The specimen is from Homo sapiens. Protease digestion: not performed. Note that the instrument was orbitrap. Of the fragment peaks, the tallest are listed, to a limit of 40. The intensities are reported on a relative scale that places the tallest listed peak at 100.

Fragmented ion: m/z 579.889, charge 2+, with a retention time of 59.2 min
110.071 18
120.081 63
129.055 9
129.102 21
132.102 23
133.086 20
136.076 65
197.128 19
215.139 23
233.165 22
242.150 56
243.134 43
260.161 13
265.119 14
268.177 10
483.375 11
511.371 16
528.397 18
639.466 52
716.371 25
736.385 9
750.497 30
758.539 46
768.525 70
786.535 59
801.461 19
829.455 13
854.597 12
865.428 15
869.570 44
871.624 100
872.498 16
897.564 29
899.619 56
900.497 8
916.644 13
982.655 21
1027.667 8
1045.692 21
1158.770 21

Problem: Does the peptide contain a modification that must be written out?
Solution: Negative.

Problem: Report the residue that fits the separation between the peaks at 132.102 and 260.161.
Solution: The gap equals 128.059 and corresponds to glutamine (Q), which has a residue mass of 128.059.

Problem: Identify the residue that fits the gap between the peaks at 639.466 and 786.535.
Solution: The residue matching the gap of 147.069 is phenylalanine (F), residue mass 147.068.

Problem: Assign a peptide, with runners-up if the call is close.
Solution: KRILKFLQL
P(correct): 99%

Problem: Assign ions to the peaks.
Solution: 120.081 -> imm(F) | 132.102 -> y1 | 242.150 -> y2-H2O | 243.134 -> y2-NH3 | 260.161 -> y2 | 268.177 -> b2-NH3 | 483.375 -> a4 | 511.371 -> b4 | 639.466 -> b5 | 758.539 -> a6 | 768.525 -> b6-H2O | 786.535 -> b6 | 871.624 -> a7 | 899.619 -> b7 | 1158.770 -> p

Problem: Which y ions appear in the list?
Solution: y1 and y2.